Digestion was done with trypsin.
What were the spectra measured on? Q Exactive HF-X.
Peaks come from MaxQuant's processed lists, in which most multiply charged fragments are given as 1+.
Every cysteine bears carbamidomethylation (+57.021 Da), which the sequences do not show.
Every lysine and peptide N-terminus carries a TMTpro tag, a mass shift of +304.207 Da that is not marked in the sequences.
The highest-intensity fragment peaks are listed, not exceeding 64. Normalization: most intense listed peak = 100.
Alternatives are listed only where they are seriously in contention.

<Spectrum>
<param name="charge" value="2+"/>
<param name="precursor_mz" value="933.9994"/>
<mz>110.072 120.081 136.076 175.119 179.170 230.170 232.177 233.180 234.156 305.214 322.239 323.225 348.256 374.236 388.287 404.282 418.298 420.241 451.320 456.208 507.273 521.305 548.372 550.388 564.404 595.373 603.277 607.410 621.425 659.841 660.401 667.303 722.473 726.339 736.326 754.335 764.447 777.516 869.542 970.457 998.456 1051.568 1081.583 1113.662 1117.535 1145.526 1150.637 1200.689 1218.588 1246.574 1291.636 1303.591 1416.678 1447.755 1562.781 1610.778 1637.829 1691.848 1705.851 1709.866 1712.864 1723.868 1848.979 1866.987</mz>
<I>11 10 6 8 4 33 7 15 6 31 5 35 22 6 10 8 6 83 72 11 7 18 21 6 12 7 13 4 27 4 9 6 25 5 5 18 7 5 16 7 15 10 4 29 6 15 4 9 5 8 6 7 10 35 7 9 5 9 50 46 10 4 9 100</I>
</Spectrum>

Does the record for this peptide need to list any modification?
Yes. To report: deamidation on N1.

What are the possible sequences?
N[+0.9840]SCSPFFTGLK
ID confidence: secure, 99%

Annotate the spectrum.
1866.99 -> p, 420.24 -> b(1), 451.32 -> y(1), 1447.76 -> y(10), 305.21 -> intact tag, 1113.66 -> y(7), 621.43 -> y(3), 722.47 -> y(4), 754.34 -> b(4), 869.54 -> y(5), 1145.53 -> b(7), 998.46 -> b(6), 564.40 -> y(2), 1416.68 -> b(10), 120.08 -> F immonium, 1200.69 -> y(8), 1246.57 -> b(8), 507.27 -> b(2), 1303.59 -> b(9), 970.46 -> a(6), 667.30 -> b(3), 1117.54 -> a(7), 736.33 -> b(4)-H2O, 726.34 -> a(4)

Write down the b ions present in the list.
b1, b2, b3, b4, b6, b7, b8, b9 and b10.

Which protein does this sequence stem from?
Apolipoprotein B-100 (APOB, A0A9F3QUS3), residues 945 to 955.

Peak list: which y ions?
y1, y2, y3, y4, y5, y7, y8 and y10.

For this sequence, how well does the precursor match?
The error is 0.0 ppm, given a calculated m/z of 933.9994.